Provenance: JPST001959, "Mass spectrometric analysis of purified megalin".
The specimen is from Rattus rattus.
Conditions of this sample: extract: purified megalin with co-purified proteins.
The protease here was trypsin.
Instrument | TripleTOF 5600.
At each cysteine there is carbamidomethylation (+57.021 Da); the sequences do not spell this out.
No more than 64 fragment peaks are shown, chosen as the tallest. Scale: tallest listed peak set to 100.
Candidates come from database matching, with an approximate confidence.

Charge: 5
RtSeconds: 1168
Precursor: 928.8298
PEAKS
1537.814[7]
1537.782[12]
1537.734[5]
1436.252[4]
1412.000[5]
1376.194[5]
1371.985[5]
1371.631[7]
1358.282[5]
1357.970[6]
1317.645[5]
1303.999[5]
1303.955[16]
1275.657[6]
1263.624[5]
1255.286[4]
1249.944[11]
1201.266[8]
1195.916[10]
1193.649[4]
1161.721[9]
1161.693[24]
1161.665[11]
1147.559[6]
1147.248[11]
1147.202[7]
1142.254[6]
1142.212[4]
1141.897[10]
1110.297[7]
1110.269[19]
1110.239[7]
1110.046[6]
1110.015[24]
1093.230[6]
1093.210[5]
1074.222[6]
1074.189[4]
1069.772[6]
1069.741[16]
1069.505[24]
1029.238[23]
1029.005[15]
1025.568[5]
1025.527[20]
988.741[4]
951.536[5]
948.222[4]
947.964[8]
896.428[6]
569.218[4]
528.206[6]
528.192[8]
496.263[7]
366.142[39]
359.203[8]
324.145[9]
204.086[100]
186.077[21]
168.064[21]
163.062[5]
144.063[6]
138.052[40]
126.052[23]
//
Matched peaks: 138.052 (ox HexNAc fragment) | 144.063 (ox HexNAc fragment) | 168.064 (ox HexNAc-2H2O) | 186.077 (ox HexNAc-H2O) | 204.086 (ox HexNAc) | 324.145 (b2) | 359.203 (y3) | 366.142 (ox HexHexNAc) | 496.263 (y4) | 528.192 (ox Hex2HexNAc) | 951.536 (y9) | 1074.189 (Y1+Fuc 3+) | 1093.210 (Y2 3+) | 1141.897 (Y2+Fuc 3+) | 1161.665 (y11)
Leading candidate: WHGGNQSVVMYSVHQPLGITAIHPSR with an N-glycan of about 1769 Da, composition not settled
Conf.: high
Alternatives: none in contention
Neutral mass: 4639.113 Da